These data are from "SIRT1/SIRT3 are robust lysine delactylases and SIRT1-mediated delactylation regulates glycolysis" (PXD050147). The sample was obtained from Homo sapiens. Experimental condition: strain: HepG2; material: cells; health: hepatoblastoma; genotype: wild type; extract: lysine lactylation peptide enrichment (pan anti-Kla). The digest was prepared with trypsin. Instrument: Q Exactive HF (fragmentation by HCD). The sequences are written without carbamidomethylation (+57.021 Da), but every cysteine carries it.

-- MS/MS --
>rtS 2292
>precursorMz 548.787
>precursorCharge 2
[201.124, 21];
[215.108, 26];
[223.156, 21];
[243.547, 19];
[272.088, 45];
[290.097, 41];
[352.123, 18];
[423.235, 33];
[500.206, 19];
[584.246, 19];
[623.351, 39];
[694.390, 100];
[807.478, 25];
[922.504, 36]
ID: SSDIAK[Lactyl]TFR (high, 90%)
Molecular formula: C47H77N13O17; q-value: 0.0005; Protein match: Plastin-3 (PLS3, P13797); Protein positions: 86-94; Organism: Homo sapiens; Observed mass: 1095.559 Da; Residues the ladder does not order: T7-R9
Peak identities:
272.088: b3-H2O
290.097: b3
423.235: y3
623.351: y4
694.390: y5
807.478: y6
922.504: y7